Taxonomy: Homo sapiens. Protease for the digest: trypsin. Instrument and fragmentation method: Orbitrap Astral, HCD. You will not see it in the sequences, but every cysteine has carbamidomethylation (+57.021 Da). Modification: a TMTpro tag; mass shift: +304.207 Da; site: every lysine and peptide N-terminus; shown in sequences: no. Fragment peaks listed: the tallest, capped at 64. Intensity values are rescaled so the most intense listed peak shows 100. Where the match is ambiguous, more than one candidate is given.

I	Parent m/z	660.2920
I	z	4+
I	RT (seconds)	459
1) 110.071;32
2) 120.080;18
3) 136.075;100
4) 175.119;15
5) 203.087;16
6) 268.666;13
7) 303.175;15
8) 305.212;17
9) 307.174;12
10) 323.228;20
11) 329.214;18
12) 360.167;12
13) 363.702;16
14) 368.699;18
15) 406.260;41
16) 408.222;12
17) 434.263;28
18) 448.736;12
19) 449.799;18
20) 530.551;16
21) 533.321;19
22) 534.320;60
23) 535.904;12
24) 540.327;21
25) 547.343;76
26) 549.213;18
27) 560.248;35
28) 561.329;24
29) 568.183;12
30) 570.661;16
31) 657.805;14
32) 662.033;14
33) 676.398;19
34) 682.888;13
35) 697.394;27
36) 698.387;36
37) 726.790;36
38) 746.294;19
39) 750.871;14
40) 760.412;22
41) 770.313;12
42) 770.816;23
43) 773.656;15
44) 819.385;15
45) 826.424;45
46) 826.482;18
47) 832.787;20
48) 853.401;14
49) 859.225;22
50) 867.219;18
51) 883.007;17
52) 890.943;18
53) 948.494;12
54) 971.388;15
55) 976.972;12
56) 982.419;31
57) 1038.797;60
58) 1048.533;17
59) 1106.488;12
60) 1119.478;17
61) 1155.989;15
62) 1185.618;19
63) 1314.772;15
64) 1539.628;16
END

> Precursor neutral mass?
Take the m/z, subtract 1.00728, multiply what remains by 4, and you get 2637.139 Da.

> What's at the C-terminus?
R (arginine).

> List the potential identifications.
- TQYEAMASSN[Deamidated]MHEAEEWYR	fairly confident, 95%

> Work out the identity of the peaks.
110.071 imm H
136.075 imm Y
175.119 y1
305.212 whole tag
406.260 b1
534.320 b2
560.248 y8(2+)
697.394 b3
726.790 y11(2+)
770.313 y12(2+)
770.816 y12(2+) M+1
826.424 b4
853.401 y6
971.388 y16(2+)
982.419 y7
1119.478 y8
1539.628 y12

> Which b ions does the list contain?
b1, b2, b3 and b4.

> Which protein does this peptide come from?
Glial fibrillary acidic protein (GFAP, P14136), residues 240 to 258.

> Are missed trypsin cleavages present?
No missed sites.